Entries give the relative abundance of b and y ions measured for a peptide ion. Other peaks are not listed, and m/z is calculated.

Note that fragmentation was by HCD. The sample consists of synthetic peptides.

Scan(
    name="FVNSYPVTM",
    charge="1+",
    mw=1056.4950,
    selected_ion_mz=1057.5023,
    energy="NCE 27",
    peak_list=[(150.058, 1, "y1"), (247.144, 9, "b2"), (251.106, 25, "y2"), (350.174, 2, "y3"), (361.187, 13, "b3"), (447.227, 100, "y4"), (448.219, 16, "b4"), (610.291, 11, "y5"), (611.282, 9, "b5"), (697.323, 1, "y6"), (708.335, 3, "b6"), (807.404, 2, "b7"), (811.365, 1, "y7"), (908.451, 2, "b8")]
)

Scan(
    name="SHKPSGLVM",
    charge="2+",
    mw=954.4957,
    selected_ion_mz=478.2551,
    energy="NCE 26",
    peak_list=[(150.058, 39, "y1"), (225.098, 27, "b2"), (249.127, 32, "y2"), (353.193, 5, "b3"), (354.195, 38, "b7++"), (362.211, 2, "y3"), (403.730, 100, "b8++"), (434.739, 7, "y8++"), (594.299, 4, "b6"), (603.317, 7, "y6"), (707.383, 64, "b7"), (731.412, 23, "y7"), (806.452, 37, "b8")]
)

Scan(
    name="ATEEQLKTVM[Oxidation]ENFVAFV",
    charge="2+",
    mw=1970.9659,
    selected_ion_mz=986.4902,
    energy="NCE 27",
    peak_list=[(118.086, 2, "y1"), (173.092, 2, "b2"), (265.155, 27, "y2"), (302.135, 2, "b3"), (336.192, 7, "y3"), (431.177, 5, "b4"), (435.260, 3, "y4"), (559.236, 9, "b5"), (574.287, 2, "b10++"), (582.329, 1, "y5"), (638.808, 5, "b11++"), (672.320, 17, "b6"), (695.830, 44, "b12++"), (769.364, 100, "b13++"), (800.415, 5, "b7"), (818.898, 16, "b14++"), (854.417, 14, "b15++"), (901.463, 6, "b8"), (927.951, 3, "b16++"), (1000.531, 9, "b9"), (1147.566, 8, "b10"), (1276.609, 5, "b11"), (1300.661, 2, "y11"), (1390.652, 7, "b12"), (1537.720, 6, "b13"), (1636.789, 5, "b14"), (1707.826, 3, "b15")]
)

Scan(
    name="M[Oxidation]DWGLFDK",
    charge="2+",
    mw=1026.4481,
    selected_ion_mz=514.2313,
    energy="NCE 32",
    peak_list=[(147.113, 37, "y1"), (262.140, 44, "y2"), (263.070, 34, "b2"), (383.200, 3, "y6++"), (409.208, 48, "y3"), (449.149, 16, "b3"), (506.170, 4, "b4"), (522.292, 13, "y4"), (579.314, 100, "y5"), (765.393, 47, "y6"), (880.420, 21, "y7")]
)

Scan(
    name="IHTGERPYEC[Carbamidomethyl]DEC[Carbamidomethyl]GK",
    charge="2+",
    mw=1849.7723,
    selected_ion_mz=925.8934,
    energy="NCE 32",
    peak_list=[(147.113, 12, "y1"), (204.134, 42, "y2"), (251.150, 100, "b2"), (352.198, 21, "b3"), (364.165, 67, "y3"), (493.208, 34, "y4"), (608.234, 9, "y5"), (679.793, 11, "b11++"), (694.363, 23, "b6"), (744.315, 16, "b12++"), (768.265, 26, "y6"), (800.822, 41, "y13++"), (824.330, 15, "b13++"), (852.841, 17, "b14++"), (869.351, 78, "y14++"), (1083.522, 27, "b9"), (1157.424, 32, "y9"), (1313.525, 18, "y10"), (1358.579, 70, "b11"), (1442.568, 7, "y11"), (1487.622, 37, "b12"), (1499.589, 26, "y12"), (1600.637, 73, "y13"), (1647.653, 7, "b13"), (1704.674, 9, "b14")]
)

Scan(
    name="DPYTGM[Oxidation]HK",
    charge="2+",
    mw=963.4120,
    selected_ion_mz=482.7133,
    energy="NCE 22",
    peak_list=[(147.113, 8, "y1"), (213.087, 12, "b2"), (284.172, 2, "y2"), (376.150, 8, "b3"), (376.673, 21, "y6++"), (425.200, 100, "y7++"), (477.198, 4, "b4"), (488.229, 17, "y4"), (589.276, 28, "y5"), (752.340, 23, "y6"), (849.392, 8, "y7")]
)